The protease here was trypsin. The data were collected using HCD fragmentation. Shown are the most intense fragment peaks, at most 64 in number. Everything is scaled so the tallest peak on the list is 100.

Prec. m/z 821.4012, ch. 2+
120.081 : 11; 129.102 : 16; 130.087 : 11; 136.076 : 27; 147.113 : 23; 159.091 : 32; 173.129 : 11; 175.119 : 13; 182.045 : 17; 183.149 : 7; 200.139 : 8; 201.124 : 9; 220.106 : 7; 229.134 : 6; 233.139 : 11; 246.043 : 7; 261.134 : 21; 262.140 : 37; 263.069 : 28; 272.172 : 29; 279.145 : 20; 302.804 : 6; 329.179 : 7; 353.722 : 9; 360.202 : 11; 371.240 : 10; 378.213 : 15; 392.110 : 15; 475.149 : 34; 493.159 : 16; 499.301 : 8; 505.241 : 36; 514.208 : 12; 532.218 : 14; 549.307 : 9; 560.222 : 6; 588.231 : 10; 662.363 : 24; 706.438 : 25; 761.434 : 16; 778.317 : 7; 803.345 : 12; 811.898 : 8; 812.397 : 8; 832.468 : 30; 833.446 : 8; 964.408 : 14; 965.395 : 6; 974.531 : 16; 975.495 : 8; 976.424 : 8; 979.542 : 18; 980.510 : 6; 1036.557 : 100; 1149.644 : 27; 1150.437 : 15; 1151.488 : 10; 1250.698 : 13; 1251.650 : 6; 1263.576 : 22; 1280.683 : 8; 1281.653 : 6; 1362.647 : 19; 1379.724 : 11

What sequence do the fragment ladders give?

From precursor m/z 821.4012 and charge 2+, the neutral mass comes to 1640.788 Da.

Reading from the C-terminal end, the y series starts at water plus a proton (19.018):
y1 175.119: +156.101 = R
y2 272.172: +97.053 = P
y3 371.240: +99.068 = V
y4 499.301: +128.061 = Q
y5 662.363: +163.062 = Y
y6 761.434: +99.071 = V
y7 832.468: +71.034 = A
y8 979.542: +147.074 = F
y9 1036.557: +57.015 = G
y10 1149.644: +113.087 = L/I
y11 1250.698: +101.054 = T
y12 1379.724: +129.026 = E
Gap from the last y ion to MH+: 262.07 = a gap that fits D + M(+15.99), or M + M (order open)

b-ion ladder, read starting at the N-terminus, from a single proton (1.007):
b2 263.069: +262.062 = a gap that fits D + M(+15.99), or M + M (order open)
b3 392.110: +129.041 = E
b4 493.159: +101.049 = T

These singly charged ions give only part of the sequence: [262.062 Da]ETLGFAVYQVPR. Read L as L or I.

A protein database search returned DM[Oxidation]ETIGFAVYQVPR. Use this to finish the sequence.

262.062 = DM[Oxidation] (calculated 262.062)
The whole peptide comes to 1640.787 Da, against 1640.788 measured.

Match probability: 99%
Interpreted peaks: 120.081 -> Imm-F, 136.076 -> Imm-Y, 175.119 -> y_1, 263.069 -> b_2, 272.172 -> y_2, 371.240 -> y_3, 392.110 -> b_3, 475.149 -> b_4-H2O, 493.159 -> b_4, 499.301 -> y_4, 588.231 -> b_5-H2O, 662.363 -> y_5, 761.434 -> y_6, 812.397 -> precursor-H2O++, 832.468 -> y_7, 979.542 -> y_8, 1036.557 -> y_9, 1149.644 -> y_10, 1250.698 -> y_11, 1379.724 -> y_12